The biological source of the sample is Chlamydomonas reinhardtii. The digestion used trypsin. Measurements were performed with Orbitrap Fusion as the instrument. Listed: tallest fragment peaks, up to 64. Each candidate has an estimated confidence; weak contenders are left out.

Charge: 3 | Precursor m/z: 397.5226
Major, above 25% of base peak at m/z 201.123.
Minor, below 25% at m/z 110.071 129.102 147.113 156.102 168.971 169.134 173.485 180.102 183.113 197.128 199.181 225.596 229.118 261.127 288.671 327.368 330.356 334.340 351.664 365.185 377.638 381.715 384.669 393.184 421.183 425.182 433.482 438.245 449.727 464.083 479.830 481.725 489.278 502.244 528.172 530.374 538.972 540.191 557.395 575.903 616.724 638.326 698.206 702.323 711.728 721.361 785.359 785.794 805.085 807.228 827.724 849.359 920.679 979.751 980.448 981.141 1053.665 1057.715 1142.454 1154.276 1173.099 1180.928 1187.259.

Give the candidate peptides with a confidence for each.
{"DIIM[Oxidation]AEHM[Oxidation]AK": "99%"}

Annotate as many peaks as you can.
147.113 is y1; 365.185 is y3; 502.244 is y4; 702.323 is y6; 351.664 is y6++; 849.359 is y7; 425.182 is y7++; 481.725 is y8++; 229.118 is b2; 129.102 is y1-H2O; 438.245 is y4-CH4SO; 638.326 is y6-CH4SO; 785.359 is y7-CH4SO; 393.184 is y7-CH4SO++; 449.727 is y8-CH4SO++; 980.448 is b9-CH4SO; 201.123 is a2; 110.071 is imm(H)

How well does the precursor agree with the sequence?
Using the theoretical m/z of 397.5230, one obtains an error of -1.0 ppm.

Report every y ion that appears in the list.
y1, y3, y4, y6, y7 and y8.